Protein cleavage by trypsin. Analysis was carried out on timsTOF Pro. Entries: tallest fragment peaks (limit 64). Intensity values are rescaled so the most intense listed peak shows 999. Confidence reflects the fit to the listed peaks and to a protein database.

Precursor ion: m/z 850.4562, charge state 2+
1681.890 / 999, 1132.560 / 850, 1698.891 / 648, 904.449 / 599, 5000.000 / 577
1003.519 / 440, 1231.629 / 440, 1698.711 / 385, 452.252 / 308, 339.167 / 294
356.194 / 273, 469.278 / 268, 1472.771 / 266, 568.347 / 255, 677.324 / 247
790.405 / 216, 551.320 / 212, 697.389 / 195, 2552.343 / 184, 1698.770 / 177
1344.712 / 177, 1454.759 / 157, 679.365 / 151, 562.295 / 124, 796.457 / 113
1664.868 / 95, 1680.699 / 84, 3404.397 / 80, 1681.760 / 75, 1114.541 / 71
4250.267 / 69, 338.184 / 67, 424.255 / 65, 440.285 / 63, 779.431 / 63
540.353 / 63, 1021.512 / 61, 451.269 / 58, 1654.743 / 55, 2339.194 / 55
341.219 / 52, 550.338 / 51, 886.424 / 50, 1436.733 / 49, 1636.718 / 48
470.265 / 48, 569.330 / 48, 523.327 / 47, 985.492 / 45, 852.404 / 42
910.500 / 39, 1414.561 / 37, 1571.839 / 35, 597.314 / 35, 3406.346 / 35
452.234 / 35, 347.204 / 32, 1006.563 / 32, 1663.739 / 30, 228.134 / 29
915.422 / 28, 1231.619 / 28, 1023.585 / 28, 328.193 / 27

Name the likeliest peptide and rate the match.
QVQLVEVNLDNTTAR
Match confidence: confident, 99%

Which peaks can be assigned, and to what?
y10+ 1132.560, y8+ 904.449, y9+ 1003.519, y11+ 1231.629, b4-NH3+ 452.252, b3-NH3+ 339.167, b3+ 356.194, b4+ 469.278, y13+ 1472.771, b5+ 568.347, y6+ 677.324, y7+ 790.405, b5-NH3+ 551.320, b6+ 697.389, y12+ 1344.712, b13+ 1454.759, y5+ 562.295, b7+ 796.457, y10-H2O+ 1114.541, b3-H2O+ 338.184, internal VQLV 440.285, b7-NH3+ 779.431, a5+ 540.353, b4-H2O+ 451.269, internal VQL 341.219, b5-H2O+ 550.338, b13-H2O+ 1436.733, internal QLVE 470.265, b8+ 910.500, y14+ 1571.839, y3+ 347.204, b9-NH3+ 1006.563, b2+ 228.134, b9+ 1023.585